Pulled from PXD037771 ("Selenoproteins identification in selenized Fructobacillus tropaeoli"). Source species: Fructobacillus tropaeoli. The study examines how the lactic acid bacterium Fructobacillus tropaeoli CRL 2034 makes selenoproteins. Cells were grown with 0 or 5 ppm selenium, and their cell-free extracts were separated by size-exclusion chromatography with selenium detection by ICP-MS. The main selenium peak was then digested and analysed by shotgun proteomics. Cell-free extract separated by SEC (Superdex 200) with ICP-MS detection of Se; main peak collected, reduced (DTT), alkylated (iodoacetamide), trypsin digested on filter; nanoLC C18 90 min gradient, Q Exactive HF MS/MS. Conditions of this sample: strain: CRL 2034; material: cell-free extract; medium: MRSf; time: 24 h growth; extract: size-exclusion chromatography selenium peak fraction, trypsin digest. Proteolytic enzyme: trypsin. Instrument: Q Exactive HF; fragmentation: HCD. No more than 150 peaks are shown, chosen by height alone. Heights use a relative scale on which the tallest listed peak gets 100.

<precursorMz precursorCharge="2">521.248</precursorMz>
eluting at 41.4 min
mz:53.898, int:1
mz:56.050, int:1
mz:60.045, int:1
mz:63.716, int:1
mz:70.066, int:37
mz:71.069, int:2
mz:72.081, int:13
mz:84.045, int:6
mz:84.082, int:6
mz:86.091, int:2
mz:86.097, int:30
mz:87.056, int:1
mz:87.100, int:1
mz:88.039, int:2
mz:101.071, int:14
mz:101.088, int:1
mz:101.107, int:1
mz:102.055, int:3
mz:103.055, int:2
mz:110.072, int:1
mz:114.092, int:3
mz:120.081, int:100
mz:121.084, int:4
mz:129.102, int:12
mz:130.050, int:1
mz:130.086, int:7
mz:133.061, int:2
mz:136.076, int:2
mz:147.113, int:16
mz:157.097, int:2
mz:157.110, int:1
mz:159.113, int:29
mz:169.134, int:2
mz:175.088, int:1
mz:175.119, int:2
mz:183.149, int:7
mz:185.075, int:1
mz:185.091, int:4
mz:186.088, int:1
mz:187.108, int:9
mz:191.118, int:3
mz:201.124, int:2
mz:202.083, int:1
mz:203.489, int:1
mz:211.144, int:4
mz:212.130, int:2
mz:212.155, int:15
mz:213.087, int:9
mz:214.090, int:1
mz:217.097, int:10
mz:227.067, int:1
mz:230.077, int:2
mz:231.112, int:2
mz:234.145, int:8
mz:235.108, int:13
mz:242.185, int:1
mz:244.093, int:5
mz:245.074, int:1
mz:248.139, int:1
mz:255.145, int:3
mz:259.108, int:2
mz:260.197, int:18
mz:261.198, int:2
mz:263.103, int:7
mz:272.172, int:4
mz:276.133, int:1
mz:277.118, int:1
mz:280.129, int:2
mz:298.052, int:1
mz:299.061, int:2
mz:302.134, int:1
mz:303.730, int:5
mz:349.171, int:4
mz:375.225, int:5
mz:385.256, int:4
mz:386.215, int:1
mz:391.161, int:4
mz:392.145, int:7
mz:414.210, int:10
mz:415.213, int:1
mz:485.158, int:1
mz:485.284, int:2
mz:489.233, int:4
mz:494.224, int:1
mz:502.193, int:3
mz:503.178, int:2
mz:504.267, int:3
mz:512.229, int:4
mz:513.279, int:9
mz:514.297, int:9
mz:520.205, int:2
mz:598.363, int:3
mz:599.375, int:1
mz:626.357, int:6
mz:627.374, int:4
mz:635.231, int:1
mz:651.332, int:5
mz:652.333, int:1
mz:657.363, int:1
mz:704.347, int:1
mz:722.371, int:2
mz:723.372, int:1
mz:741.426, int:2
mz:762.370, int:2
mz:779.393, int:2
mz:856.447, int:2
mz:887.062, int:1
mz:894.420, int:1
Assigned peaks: y(1) 147.113, y(2) 260.197, y(3) 375.225, y(4) 504.267, y(5) 651.332, y(6) 779.393, y(7) 894.420, b(2) 263.103, b(3) 391.161, y(1)-H2O 129.102, y(1)-NH3 130.086, y(2)-H2O 242.185, y(6)-NH3 762.370, a(2) 235.108, FED internal 392.145, DQFE internal 520.205, E-H2O immonium 84.045, K-NH3 immonium 84.082, L/I immonium 86.097, D immonium 88.039, Q immonium 101.071, K immonium 101.107, E immonium 102.055, F immonium 120.081, L/I immonium isotope 87.100, F immonium isotope 121.084, y(2) isotope 261.198, y(5) isotope 652.333
Match: FDQFEDIK (almost certain)
Chemical formula: C48H68N10O16
Calculated mass: 1040.4815 Da
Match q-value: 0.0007
Protein: Fructokinase (FTRO_0070900, A0A3F3H2T3)
Position in protein: 47-54
Species: Fructobacillus tropaeoli